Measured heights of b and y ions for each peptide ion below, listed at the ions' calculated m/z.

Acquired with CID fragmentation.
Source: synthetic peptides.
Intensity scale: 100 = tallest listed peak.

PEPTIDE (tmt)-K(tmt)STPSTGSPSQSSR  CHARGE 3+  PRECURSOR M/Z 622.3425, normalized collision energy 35
175.12	1	y1
262.15	3	y2
294.22	10	b1++
331.17	9	y6++
337.73	33	b2++
349.18	4	y3
374.68	100	y7++
388.26	86	b3++
436.78	3	b4++
477.24	8	y4
480.30	47	b5++
497.23	3	y10++
530.82	26	b6++
545.76	18	y11++
559.33	36	b7++
564.27	18	y5
587.43	15	b1
596.28	22	y12++
602.85	97	b8++
651.38	6	b9++
661.33	64	y6
674.46	8	b2
694.89	15	b10++
748.36	18	y7
758.92	36	b11++
775.51	28	b3
802.44	19	b12++
805.38	47	y8
845.95	33	b13++
906.43	32	y9
959.59	6	b5
993.46	21	y10
1060.64	4	b6
1090.51	90	y11
1117.66	1	b7
1191.56	3	y12
1204.69	8	b8
1278.59	8	y13

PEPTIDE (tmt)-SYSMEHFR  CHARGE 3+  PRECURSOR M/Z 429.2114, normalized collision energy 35
175.12	12	y1
230.13	50	y3++
294.65	5	y4++
317.20	4	b1
322.19	54	y2
360.17	11	y5++
403.68	12	y6++
459.25	100	y3
480.27	24	b2
482.72	37	b6++
485.22	2	y7++
556.26	15	b7++
567.30	87	b3
588.29	65	y4
698.34	44	b4
719.33	10	y5
806.36	2	y6
827.38	28	b5

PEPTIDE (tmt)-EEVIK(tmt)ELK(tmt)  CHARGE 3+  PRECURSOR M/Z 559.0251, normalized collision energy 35
359.21	19	b1
376.28	27	y1
488.26	62	b2
489.36	33	y2
529.34	49	b5++
544.88	24	y5++
587.32	14	b3
593.86	47	b6++
594.41	100	y6++
618.40	16	y3
650.40	41	b7++
658.93	58	y7++
700.41	12	b4
975.66	2	y4
1187.81	1	y6
1299.79	2	b7

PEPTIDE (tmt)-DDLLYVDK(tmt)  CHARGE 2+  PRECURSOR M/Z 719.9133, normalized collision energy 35
345.20	17	b1
376.28	93	y1
377.22	3	y4++
460.22	87	b2
490.30	2	y6++
491.30	26	y2
573.31	35	b3
590.37	32	y3
686.39	52	b4
753.43	58	y4
849.46	40	b5
866.52	34	y5
948.52	26	b6
979.60	67	y6
1063.55	100	b7
1094.63	16	y7

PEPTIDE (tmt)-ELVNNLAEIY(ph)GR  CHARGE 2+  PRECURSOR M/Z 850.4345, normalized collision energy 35
359.21	31	b1
472.30	44	b2
475.17	21	y3
508.23	5	y8++
571.37	100	b3
588.25	55	y4
614.79	12	y10++
671.33	5	y11++
685.41	27	b4
717.30	5	y5
788.33	55	y6
799.45	48	b5
901.42	31	y7
912.54	37	b6
983.57	40	b7
1015.46	41	y8
1112.61	71	b8
1129.50	61	y9
1225.70	24	b9
1228.57	32	y10
1341.66	24	y11
1468.73	6	b10
1525.75	12	b11